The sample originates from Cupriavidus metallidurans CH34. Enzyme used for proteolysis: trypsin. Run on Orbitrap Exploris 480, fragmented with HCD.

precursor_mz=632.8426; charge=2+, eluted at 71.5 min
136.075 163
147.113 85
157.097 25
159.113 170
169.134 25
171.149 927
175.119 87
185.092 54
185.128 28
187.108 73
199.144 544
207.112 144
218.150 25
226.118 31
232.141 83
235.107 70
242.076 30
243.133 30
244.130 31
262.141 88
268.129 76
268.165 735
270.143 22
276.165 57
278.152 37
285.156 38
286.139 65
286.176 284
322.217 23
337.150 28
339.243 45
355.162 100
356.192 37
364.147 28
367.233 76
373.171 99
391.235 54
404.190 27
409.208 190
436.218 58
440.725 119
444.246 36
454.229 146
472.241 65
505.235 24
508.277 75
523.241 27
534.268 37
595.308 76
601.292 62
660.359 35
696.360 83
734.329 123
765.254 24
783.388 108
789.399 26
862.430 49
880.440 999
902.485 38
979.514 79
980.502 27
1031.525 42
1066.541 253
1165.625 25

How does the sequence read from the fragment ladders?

The 2+ precursor ion, m/z 632.8426, has neutral mass 1263.671 Da.

In the y series, reading runs from the C-terminus and begins at water plus a proton (19.018):
y1 147.113: +128.095 = K
y2 262.141: +115.028 = D
y3 409.208: +147.067 = F
y4 508.277: +99.069 = V
y5 595.308: +87.031 = S
y6 696.360: +101.052 = T
y7 783.388: +87.028 = S
y8 880.440: +97.052 = P
y9 979.514: +99.074 = V
y10 1066.541: +87.027 = S
The gap from the last y ion to the whole peptide (MH+) is 198.14, which corresponds to tentatively V + V

Series: b; read from: N-terminus; start: a proton (1.007):
b2 199.144: +198.137 = tentatively V + V
b3 286.176: +87.032 = S

Result: [198.137]SVPSTSVFDK, incomplete where a mass is shown.

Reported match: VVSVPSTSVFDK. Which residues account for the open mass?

The gap of 198.137 is VV, calculated 198.137.
Calculated mass 1263.671 Da; observed 1263.671 Da.

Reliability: confident
Fragment matches:
147.113,y1 +K
262.141,y2 +D
409.208,y3 +F
508.277,y4 +V
595.308,y5 +S
696.360,y6 +T
783.388,y7 +S
880.440,y8 +P
440.725,y8^2
979.514,y9 +V
1066.541,y10 +S
199.144,b2 +VV
286.176,b3 +S
244.130,y2-H2O
862.430,y8-H2O
268.165,b3-H2O
367.233,b4-H2O
171.149,a2
157.097,int PS-CO
159.113,int VS-CO
185.092,int PS
187.108,int VS
268.129,int PST-H2O
286.139,int PST
373.171,int PSTS
472.241,int PSTSV
Probable second peptide in the scan: AYELEAELEAK, charge 2, m/z 633.32; its peaks: y2 218.150, b2 235.107, y6 660.359, y7 789.399, y8 902.485, y9 1031.525